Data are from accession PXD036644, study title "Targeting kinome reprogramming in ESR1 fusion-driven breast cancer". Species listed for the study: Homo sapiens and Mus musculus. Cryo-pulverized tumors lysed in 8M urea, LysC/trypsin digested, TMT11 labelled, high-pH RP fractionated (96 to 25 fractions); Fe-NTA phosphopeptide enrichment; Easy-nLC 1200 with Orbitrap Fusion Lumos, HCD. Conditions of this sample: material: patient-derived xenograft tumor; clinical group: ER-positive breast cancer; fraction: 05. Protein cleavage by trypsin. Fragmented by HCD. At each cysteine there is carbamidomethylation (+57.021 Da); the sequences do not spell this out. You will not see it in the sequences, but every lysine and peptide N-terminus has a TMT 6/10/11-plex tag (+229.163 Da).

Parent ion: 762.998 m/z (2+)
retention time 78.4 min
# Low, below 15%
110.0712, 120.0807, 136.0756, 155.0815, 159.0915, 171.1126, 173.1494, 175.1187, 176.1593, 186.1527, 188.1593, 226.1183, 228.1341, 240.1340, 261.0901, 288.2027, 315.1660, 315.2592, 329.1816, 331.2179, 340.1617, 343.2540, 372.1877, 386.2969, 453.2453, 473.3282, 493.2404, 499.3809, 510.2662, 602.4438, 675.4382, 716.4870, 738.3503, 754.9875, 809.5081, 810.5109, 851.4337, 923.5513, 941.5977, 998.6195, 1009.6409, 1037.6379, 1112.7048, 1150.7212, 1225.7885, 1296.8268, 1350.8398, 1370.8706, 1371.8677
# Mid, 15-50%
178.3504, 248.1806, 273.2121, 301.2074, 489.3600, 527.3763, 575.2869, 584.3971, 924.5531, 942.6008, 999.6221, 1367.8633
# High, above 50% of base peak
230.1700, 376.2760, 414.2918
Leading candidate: ALLGPQNLIK
Reliability: firm
Modified residues: only the fixed ones
Formula: C65[13C]8H127N15[15N]2O17
Source protein: Rho guanine nucleotide exchange factor 37 (ARHGEF37, A1IGU5)
Protein's organism: Homo sapiens
Observed mass: 1523.981 Da
Fragment ions: cleaved tag 230.1700 | a1 273.2121 | b1 301.2074 | internal-PQN 340.1617 | y1 376.2760 | a2 386.2969 | b2 414.2918 | internal-PQNL 453.2453 | y2 489.3600 | a3 499.3809 | b3 527.3763 | b4 584.3971 | y3 602.4438 | y4 716.4870 | b6 809.5081 | b7 923.5513 | y6 941.5977 | y7 998.6195